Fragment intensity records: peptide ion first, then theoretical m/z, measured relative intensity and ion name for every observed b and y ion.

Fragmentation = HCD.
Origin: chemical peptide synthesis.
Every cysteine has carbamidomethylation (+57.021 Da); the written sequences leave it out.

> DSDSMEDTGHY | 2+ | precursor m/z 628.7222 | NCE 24
182.081:5 <y1>
203.066:43 <b2>
318.093:28 <b3>
319.140:5 <y2>
376.162:13 <y3>
405.125:39 <b4>
426.663:6 <y7 2+>
470.179:5 <y8 2+>
477.209:20 <y4>
527.693:12 <y9 2+>
536.166:15 <b5>
538.185:2 <b10 2+>
571.209:6 <y10 2+>
592.236:51 <y5>
665.208:11 <b6>
721.279:100 <y6>
780.235:4 <b7>
852.319:59 <y7>
881.283:3 <b8>
939.351:55 <y8>
1054.378:46 <y9>
1075.363:2 <b10>

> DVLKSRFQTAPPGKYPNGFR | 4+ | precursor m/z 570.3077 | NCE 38
175.119:24 <y1>
215.103:19 <b2>
295.656:20 <y5 2+>
322.187:1 <y2>
328.187:2 <b3>
350.211:2 <b6 2+>
377.188:4 <y6 2+>
378.201:2 <y10 3+>
379.209:8 <y3>
487.775:2 <b8 2+>
493.252:22 <y4>
518.272:12 <y9 2+>
538.298:5 <b9 2+>
563.642:1 <b15 3+>
566.799:22 <y10 2+>
573.817:8 <b10 2+>
590.305:100 <y5>
602.317:2 <y11 2+>
608.316:6 <y16 3+>
622.343:5 <b11 2+>
651.015:2 <y17 3+>
699.380:5 <b13 2+>
753.368:18 <y6>
881.463:2 <y7>
938.484:8 <y8>
1035.537:11 <y9>
1075.589:2 <b9>
1132.590:3 <y10>
1146.627:9 <b10>

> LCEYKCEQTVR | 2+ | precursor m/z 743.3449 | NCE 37
175.119:27 <y1>
274.122:41 <b2>
274.187:7 <y2>
375.235:11 <y3>
403.165:23 <b3>
460.735:11 <y7 2+>
503.294:20 <y4>
542.266:8 <y8 2+>
566.228:2 <b4>
606.788:4 <y9 2+>
632.336:23 <y5>
686.803:23 <y10 2+>
792.367:100 <y6>
854.354:1 <b6>
920.462:60 <y7>
1083.525:55 <y8>
1212.568:46 <y9>
1372.598:7 <y10>

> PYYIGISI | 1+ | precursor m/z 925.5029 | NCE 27
219.134:11 <y2>
261.123:37 <b2>
424.187:100 <b3>
502.324:14 <y5>
537.271:31 <b4>
594.292:64 <b5>
707.376:39 <b6>
794.408:15 <b7>

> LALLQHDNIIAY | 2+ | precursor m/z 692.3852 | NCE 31
182.081:57 <y1>
185.128:26 <b2>
253.118:58 <y2>
298.213:9 <b3>
366.202:3 <y3>
411.297:2 <b4>
453.246:30 <b8 2+>
509.788:24 <b9 2+>
539.355:1 <b5>
676.414:5 <b6>
791.441:6 <b7>
845.415:1 <y7>
905.484:66 <b8>
1018.568:100 <b9>
1131.652:24 <b10>
1202.689:5 <b11>

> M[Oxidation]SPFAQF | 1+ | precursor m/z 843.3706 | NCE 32
235.075:41 <b2>
294.145:28 <y2>
332.127:26 <b3>
365.182:26 <y3>
479.196:41 <b4>
550.233:44 <b5>
609.303:100 <y5>

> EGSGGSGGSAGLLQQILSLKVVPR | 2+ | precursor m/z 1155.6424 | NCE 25
175.119:19 <y1>
272.172:100 <y2>
371.240:66 <y3>
470.309:24 <y4>
532.200:17 <b7>
598.404:49 <y5>
711.488:23 <y6>
798.520:58 <y7>
818.019:23 <y15 2+>
911.604:32 <y8>
917.396:20 <b12>
918.557:37 <y18 2+>
962.073:44 <y19 2+>
1024.688:22 <y9>
1030.480:20 <b13>
1062.610:22 <y22 2+>
1091.121:96 <y23 2+>
1152.746:39 <y10>
1280.805:48 <y11>
1393.889:58 <y12>
1512.765:20 <b17>
1563.995:49 <y14>
1712.881:21 <b19>
1940.045:29 <b21>

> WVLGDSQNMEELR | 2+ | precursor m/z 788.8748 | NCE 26
175.119:6 <y1>
286.155:70 <b2>
288.203:9 <y2>
399.239:11 <b3>
417.246:8 <y3>
456.261:2 <b4>
546.288:9 <y4>
561.248:1 <y9 2+>
571.287:5 <b5>
589.759:2 <y10 2+>
646.301:60 <y11 2+>
658.320:2 <b6>
677.329:7 <y5>
695.835:4 <y12 2+>
786.378:2 <b7>
791.372:18 <y6>
919.430:8 <y7>
1006.462:27 <y8>
1121.489:15 <y9>
1160.504:1 <b10>
1178.511:72 <y10>
1291.595:100 <y11>
1390.663:6 <y12>

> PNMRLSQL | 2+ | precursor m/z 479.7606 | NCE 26
132.102:39 <y1>
212.103:38 <b2>
260.160:12 <y2>
343.143:4 <b3>
347.193:6 <y3>
350.184:16 <b6 2+>
414.213:91 <b7 2+>
499.245:13 <b4>
612.329:17 <b5>
616.378:13 <y5>
699.361:37 <b6>
747.418:72 <y6>
827.419:52 <b7>
861.461:100 <y7>